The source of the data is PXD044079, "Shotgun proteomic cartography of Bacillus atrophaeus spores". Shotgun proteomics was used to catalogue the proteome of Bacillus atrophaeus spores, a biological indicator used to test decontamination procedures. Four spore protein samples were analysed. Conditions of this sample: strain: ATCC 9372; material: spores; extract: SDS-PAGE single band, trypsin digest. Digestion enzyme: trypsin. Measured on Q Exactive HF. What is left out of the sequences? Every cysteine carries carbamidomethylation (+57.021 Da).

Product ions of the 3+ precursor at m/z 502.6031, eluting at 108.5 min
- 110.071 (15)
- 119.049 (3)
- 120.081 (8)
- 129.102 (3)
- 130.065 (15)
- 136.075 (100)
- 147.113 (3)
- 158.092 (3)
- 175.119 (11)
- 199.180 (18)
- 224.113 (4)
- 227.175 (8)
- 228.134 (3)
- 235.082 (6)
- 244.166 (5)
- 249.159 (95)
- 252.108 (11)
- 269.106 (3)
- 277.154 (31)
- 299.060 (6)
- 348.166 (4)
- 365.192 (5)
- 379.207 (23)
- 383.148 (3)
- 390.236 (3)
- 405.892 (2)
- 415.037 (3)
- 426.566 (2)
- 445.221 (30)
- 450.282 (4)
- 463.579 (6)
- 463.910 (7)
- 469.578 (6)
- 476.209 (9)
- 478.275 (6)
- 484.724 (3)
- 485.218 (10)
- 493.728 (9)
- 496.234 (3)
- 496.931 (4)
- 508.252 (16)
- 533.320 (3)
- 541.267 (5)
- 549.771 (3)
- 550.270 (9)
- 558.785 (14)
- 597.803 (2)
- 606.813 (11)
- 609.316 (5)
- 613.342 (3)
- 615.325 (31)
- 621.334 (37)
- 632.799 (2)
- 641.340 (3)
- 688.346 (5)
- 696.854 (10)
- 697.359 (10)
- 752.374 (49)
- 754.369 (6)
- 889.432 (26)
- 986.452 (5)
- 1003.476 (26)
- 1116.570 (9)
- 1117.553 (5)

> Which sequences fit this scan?
LYLLNHMLEGFR - secure

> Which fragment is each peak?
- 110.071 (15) H immonium
- 119.049 (3) ?
- 120.081 (8) F immonium
- 129.102 (3) ?
- 130.065 (15) ?
- 136.075 (100) Y immonium
- 147.113 (3) ?
- 158.092 (3) y1-17
- 175.119 (11) y1
- 199.180 (18) internal LL-28
- 224.113 (4) internal NH-28
- 227.175 (8) internal LL
- 228.134 (3) internal LN
- 235.082 (6) ?
- 244.166 (5) ?
- 249.159 (95) a2
- 252.108 (11) internal NH
- 269.106 (3) internal HM
- 277.154 (31) b2
- 299.060 (6) ?
- 348.166 (4) ?
- 365.192 (5) internal LNH
- 379.207 (23) y3
- 383.148 (3) internal NHM
- 390.236 (3) b3
- 405.892 (2) ?
- 415.037 (3) ?
- 426.566 (2) ?
- 445.221 (30) y7^2+
- 450.282 (4) ?
- 463.579 (6) ?
- 463.910 (7) ?
- 469.578 (6) ?
- 476.209 (9) ?
- 478.275 (6) internal LLNH
- 484.724 (3) ?
- 485.218 (10) ?
- 493.728 (9) y8-17^2+
- 496.234 (3) internal LNHM
- 496.931 (4) prec-17^3+
- 508.252 (16) y4
- 533.320 (3) ?
- 541.267 (5) ?
- 549.771 (3) ?
- 550.270 (9) y9-17^2+
- 558.785 (14) y9^2+
- 597.803 (2) ?
- 606.813 (11) y10-17^2+
- 609.316 (5) ?
- 613.342 (3) ?
- 615.325 (31) y10^2+
- 621.334 (37) y5
- 632.799 (2) ?
- 641.340 (3) ?
- 688.346 (5) y11-17^2+
- 696.854 (10) y11^2+
- 697.359 (10) y11^2+ iso1
- 752.374 (49) y6
- 754.369 (6) ?
- 889.432 (26) y7
- 986.452 (5) y8-17
- 1003.476 (26) y8
- 1116.570 (9) ?
- 1117.553 (5) ?

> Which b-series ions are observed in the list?
b2 and b3.